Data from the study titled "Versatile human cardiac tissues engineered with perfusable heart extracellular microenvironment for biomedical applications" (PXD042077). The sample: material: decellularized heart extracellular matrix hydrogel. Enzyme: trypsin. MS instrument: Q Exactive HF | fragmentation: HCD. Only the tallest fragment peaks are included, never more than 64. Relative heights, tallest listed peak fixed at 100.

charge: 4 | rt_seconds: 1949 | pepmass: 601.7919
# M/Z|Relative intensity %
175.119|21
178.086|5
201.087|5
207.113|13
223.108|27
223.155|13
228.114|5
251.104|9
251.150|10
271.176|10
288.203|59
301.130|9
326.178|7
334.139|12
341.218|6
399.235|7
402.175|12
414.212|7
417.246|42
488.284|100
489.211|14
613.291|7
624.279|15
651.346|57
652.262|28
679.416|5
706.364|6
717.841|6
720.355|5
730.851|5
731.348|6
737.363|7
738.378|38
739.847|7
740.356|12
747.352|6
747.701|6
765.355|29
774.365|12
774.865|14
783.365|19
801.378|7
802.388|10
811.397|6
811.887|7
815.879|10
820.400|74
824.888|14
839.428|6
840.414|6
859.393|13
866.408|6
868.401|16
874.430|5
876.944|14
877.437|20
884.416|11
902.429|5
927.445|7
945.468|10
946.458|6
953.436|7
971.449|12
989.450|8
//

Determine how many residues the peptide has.
Number of residues: 20.

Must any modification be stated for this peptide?
No, none.

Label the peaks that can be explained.
175.12: y1 +R; 288.20: y2 +L; 417.25: y3 +E; 488.28: y4 +A; 651.35: y5 +Y; 326.18: y5^2+; 738.38: y6 +S; 839.43: y7 +T; 820.40: y14^2+; 876.94: y15^2+ +I; 945.47: y16^2+ +H; 747.70: y19^3+ +STY; 251.10: b2 +YS; 765.36: b6; 739.85: b12^2+; 783.37: b13^2+ +S; 271.18: y2-NH3; 399.24: y3-H2O; 811.40: y14-H2O^2+; 811.89: y14-NH3^2+; 334.14: b3-H2O; 747.35: b6-H2O; 730.85: b12-H2O^2+; 774.37: b13-H2O^2+; 824.89: b14-H2O^2+; 868.40: b15-H2O^2+; 223.11: a2; 737.36: a6; 201.09: internal AE; 223.16: internal HI-CO; 251.15: internal HI; 301.13: internal YH; 402.18: internal TYH; 414.21: internal YHI; 489.21: internal STYH; 613.29: internal PTREE; 731.35: b12-H2O^2+ iso1; 774.87: b13-H2O^2+ iso1

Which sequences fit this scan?
YSTYHIPTREETSTSYAELR (prob. 0.99)

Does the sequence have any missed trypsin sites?
1 missed, following R9.